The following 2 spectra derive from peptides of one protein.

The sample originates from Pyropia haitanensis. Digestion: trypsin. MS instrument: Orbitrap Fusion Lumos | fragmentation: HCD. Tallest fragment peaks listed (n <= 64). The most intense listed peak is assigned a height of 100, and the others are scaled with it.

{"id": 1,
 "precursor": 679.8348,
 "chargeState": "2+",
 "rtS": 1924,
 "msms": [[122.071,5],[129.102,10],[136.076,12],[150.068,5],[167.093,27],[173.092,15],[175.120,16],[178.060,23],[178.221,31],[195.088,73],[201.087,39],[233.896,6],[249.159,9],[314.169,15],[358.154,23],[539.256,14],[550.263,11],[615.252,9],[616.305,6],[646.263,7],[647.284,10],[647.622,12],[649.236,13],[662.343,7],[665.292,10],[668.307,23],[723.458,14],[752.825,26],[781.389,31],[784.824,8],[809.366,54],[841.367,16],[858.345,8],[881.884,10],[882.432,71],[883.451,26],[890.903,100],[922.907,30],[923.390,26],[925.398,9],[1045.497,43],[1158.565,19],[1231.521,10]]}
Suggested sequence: AELYTLESNYR (0.99)
Marked peaks:
mz,ion
136.076,Imm-Y
173.092,a2
175.120,y1
201.087,b2
314.169,b3
539.256,y4
668.307,y5
781.389,y6
882.432,y7
1045.497,y8
1158.565,y9

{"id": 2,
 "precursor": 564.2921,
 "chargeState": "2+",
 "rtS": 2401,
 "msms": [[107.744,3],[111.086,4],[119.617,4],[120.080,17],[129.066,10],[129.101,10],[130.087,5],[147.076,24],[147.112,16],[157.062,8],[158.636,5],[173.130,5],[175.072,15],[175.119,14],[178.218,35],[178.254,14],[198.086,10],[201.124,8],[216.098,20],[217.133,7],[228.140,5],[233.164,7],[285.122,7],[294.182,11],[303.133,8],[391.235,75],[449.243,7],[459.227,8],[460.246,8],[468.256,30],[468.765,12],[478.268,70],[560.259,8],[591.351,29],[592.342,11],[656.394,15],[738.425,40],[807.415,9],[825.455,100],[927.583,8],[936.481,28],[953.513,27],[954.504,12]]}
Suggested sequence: SSQSFLSPFK (0.99)
Marked peaks:
mz,ion
120.080,Imm-F
129.101,y1-H2O
130.087,y1-NH3
147.076,a2
147.112,y1
157.062,b2-H2O
173.130,LS-CO internal
175.072,b2
198.086,SQ-H2O internal
201.124,LS internal
216.098,SQ internal
285.122,b3-H2O
294.182,y2
303.133,b3
391.235,y3
468.256,y8-H2O++
478.268,y4
591.351,y5
738.425,y6
825.455,y7
936.481,y8-NH3
953.513,y8

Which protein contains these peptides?
Uncharacterized protein (I4F81_004652, A0ACC3BWK5, Pyropia yezoensis).

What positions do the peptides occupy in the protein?
AELYTLESNYR (107-117), SSQSFLSPFK (308-317).

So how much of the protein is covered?
The protein has 534 residues and they cover 21 of them (4%).